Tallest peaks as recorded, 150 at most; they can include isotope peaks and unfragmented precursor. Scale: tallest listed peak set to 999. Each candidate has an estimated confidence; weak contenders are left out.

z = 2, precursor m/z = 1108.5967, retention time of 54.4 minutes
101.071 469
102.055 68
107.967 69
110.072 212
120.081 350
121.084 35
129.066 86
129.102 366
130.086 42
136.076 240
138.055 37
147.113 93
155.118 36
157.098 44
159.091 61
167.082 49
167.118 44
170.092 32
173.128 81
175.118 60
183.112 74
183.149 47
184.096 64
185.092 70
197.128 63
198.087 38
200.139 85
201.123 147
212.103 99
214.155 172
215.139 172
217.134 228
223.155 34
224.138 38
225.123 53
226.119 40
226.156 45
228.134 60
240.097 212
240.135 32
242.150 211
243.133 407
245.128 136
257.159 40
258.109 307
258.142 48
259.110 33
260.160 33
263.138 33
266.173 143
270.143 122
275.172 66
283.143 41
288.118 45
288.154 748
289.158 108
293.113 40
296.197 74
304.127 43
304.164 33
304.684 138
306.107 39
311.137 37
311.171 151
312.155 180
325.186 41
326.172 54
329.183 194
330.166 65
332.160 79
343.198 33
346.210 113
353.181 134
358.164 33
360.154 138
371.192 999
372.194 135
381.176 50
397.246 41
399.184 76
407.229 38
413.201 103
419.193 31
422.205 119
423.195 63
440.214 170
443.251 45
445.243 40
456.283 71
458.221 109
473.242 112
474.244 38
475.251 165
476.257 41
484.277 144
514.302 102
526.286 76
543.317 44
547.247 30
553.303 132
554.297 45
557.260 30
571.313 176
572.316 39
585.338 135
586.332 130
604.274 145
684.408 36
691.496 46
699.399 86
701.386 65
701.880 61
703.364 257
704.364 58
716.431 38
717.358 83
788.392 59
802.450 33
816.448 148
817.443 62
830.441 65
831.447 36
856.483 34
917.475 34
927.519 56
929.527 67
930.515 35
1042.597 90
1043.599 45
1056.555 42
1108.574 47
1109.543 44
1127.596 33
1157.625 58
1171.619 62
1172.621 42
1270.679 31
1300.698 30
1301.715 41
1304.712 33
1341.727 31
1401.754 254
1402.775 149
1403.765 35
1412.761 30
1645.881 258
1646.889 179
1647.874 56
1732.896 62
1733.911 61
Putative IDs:
* IEQLSPFPFDLLLK(succ)EAQK	0.99
PTMs: succinylation on K14; Molecular formula: C104H162N22O31; Calculated mass: 2215.1776 Da; Error: +0.5 ppm; Bonds covered: 13 of 17; Source protein: 2-oxoglutarate dehydrogenase complex component E1 (Ogdh, Q60597); Position in protein: 930-947; Observed mass: 2215.179 Da; Order not fixed by the main ion series: I1-E2, P6-F7, F9-L11
Explained peaks:
101.07,Q immonium
102.06,E immonium
120.08,F immonium
121.08,F immonium 13C
129.10,y_1-H2O
130.09,y_1-NH3
147.11,y_1
215.14,a_2
225.12,b_2-H2O
243.13,b_2
257.16,y_2-H2O
258.14,y_2-NH3
275.17,y_2
329.18,y_3-NH3
332.16,int(SPF)
343.20,a_3
346.21,y_3
353.18,b_3-H2O
360.15,int(PFD)
371.19,b_3
372.19,b_3 13C
445.24,int(LSPF)
456.28,a_4
458.22,y_4-NH3
473.24,int(PFDL)
474.24,int(PFDL) 13C
475.25,y_4
476.26,y_4 13C
484.28,b_4
543.32,a_5
553.30,b_5-H2O
557.26,int(K(succ)EAQ)
571.31,b_5
572.32,b_5 13C
604.27,int(PFPFD)
701.39,y_11^2
703.36,y_5
704.36,y_5 13C
717.36,int(PFPFDL)
816.45,y_6
929.53,y_7
1304.71,y_10
1401.75,y_11
1645.88,y_13
1646.89,y_13 13C
1732.90,y_14
1733.91,y_14 13C

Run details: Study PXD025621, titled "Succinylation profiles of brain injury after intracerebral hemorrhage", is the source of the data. Organism(s): Mus musculus. Conditions of this sample: strain: C57BL/6; material: brain tissue; treatment: sham (saline injection); time: 3 days after surgery; extract: succinyllysine-enriched peptides. The sample was digested using trypsin. Mass spectrometer: Q Exactive HF. Fragmentation method: HCD.